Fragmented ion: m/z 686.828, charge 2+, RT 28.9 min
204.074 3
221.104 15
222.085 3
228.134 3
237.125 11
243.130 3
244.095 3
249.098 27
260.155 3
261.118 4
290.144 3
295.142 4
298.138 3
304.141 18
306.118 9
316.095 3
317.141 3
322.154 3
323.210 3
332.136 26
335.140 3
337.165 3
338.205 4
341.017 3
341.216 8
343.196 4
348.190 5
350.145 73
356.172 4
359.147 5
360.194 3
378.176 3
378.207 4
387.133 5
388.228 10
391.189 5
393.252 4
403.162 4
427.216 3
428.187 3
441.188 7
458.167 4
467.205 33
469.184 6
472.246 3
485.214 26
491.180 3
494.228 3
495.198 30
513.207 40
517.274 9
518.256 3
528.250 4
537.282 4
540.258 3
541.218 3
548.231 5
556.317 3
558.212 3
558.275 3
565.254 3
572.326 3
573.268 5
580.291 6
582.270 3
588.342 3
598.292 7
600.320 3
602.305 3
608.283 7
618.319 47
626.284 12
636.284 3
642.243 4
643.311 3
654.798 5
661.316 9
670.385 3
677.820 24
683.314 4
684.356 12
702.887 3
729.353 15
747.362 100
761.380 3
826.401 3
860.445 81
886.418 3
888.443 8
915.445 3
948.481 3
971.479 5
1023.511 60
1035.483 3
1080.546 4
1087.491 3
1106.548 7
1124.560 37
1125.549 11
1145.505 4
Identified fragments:
y3 388.23
y4 517.27
y5 618.32
y6 747.36
y7 860.45
y8 1023.51
y9 1124.56
b2 249.10
b3 350.15
b4 513.21
b5 626.28
b6^2+ 378.18
y6-18 729.35
y9-18 1106.55
b3-18 332.14
b4-18 495.20
b5-18 608.28
a2 221.10
a3 322.15
a4 485.21
precursor-18^2+ 677.82
Proposed peptide: [Gln->pyro-Glu]-QHTYIETENVR (secure)
Calculated monoisotopic mass: 1371.6419 Da
Explained intensity: 64%
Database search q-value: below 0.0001
Measured neutral mass: 1371.641 Da
Residues the ladder does not order: Q1-H2, N9-R11

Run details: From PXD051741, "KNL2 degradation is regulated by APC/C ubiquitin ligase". The origin of the sample is Arabidopsis thaliana. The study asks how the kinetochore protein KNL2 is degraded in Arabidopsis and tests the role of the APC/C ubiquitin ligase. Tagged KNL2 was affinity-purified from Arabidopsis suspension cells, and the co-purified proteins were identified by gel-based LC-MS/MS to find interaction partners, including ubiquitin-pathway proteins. Conditions of this sample: extract: IgG bead affinity purification, in-gel tryptic digest. Digest: trypsin. What were the spectra measured on? maXis.